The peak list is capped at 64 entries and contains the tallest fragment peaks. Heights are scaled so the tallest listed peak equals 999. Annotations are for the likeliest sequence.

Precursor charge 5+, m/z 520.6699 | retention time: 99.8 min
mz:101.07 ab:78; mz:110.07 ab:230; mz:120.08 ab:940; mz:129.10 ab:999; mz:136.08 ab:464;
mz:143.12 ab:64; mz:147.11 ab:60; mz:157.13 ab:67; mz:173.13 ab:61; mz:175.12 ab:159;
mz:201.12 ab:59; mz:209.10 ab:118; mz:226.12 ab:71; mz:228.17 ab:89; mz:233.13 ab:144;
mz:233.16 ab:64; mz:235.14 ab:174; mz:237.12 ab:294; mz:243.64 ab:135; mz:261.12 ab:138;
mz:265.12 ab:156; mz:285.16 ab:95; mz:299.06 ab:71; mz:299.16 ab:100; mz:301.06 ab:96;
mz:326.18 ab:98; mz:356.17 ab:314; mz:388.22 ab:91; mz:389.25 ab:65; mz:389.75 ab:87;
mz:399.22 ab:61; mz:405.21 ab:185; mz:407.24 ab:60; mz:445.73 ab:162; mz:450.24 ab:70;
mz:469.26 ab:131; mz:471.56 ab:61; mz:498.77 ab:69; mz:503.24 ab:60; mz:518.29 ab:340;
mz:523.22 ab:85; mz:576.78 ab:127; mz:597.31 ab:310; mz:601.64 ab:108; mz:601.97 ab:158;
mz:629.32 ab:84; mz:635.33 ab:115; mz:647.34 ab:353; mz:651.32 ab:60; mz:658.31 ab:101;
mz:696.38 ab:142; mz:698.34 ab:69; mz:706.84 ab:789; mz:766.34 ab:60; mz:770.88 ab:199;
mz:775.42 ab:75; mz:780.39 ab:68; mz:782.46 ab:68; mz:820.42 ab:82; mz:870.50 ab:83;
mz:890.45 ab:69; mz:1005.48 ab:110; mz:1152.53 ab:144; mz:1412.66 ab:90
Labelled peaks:
120.08,imm(F)
706.84,y11++
136.08,imm(Y)
647.34,y5
518.29,y4
356.17,b3
597.31,b5
237.12,TY-CO internal
110.07,imm(H)
770.88,y12++
405.21,y3
445.73,y7++
175.12,y1
601.97,y14+++ isotope
265.12,TY internal
233.13,PY-CO internal
1152.53,y9
696.38,b6
261.12,PY internal
469.26,b4
576.78,y9++
209.10,AH internal
635.33,y15+++
1005.48,y8
601.64,y14+++
658.31,y10++
299.16,b5++
388.22,y6++
1412.66,y11
228.17,VK internal
523.22,PYFD internal
629.32,y5-H2O
820.42,y13++
101.07,imm(Q)
775.42,y6
450.24,AHIQ internal
890.45,y7
780.39,b7-NH3
173.13,VT-CO internal
471.56,y11+++
399.22,b7++
503.24,y8++
201.12,VT internal
Rank 1: FAHIQVTYVKPYFDDKELTER
Match probability: 99%
Modifications: none; Theoretical neutral mass: 2598.3118 Da; Precursor error: +0.5 ppm; Explained intensity: 75%; Bond coverage: 17 of 20; Protein's organism: Mus musculus; Order not shown by the fragments: F1-H3, T19-E20

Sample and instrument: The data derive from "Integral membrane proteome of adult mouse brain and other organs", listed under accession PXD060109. Species sampled: Mus musculus. Sample conditions: genotype: wild type; material: spleen; extract: integral membrane fraction (carbonate-extracted); time: adult. Peptides were produced with trypsin as the protease.